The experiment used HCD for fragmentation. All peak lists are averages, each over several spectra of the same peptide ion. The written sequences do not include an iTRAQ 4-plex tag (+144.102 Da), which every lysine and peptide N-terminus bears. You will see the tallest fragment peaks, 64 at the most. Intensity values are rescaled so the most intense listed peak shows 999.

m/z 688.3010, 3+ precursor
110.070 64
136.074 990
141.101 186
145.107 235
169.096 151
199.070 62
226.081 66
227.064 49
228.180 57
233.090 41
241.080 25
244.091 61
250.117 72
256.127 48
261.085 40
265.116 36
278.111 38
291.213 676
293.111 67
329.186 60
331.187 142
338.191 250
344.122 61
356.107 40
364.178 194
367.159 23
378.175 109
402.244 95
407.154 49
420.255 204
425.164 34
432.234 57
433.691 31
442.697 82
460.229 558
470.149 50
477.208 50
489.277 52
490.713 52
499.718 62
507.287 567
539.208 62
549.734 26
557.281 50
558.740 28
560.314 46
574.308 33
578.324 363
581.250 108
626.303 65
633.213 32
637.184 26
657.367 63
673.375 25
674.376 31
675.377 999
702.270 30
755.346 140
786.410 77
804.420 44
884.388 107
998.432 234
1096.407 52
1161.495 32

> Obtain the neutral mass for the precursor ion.
M = (m/z − 1.00728) × 3 = 2061.881 Da.

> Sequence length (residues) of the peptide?
It contains 14 residues.

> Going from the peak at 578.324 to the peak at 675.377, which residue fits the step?
The difference is 97.053, which corresponds to proline (P), residue mass 97.053.

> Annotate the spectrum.
675.377 y5+
136.074 Y immonium
291.213 y1+
507.287 y3+
460.229 b2+
578.324 y4+
338.191 y5++
145.107 whole tag
998.432 b7-H3PO4+
420.255 y2+
141.101 PA-CO internal
169.096 PA internal
331.187 b1+
755.346 b5-H3PO4+
884.388 b6-H3PO4+
402.244 y2-H2O+
786.410 y6-H2O+
250.117 NY-CO internal
293.111 YE internal
226.081 EN-H2O internal
626.303 b4-H3PO4+
657.367 y5-H2O+
244.091 EN internal
329.186 y5-H2O++
432.234 a2+
489.277 y3-H2O+
1096.407 b7+
557.281 b3+
407.154 ENY internal
256.127 PAS internal
560.314 y4-H2O+
804.420 y6+
278.111 NY internal
265.116 YE-CO internal
1161.495 b8-H3PO4+
637.184 PS(ph)EEN internal

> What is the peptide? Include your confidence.
WEPS(ph)EENYEPASEK
Confidence in the match: confident

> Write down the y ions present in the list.
y1, y2, y3, y4, y5 and y6.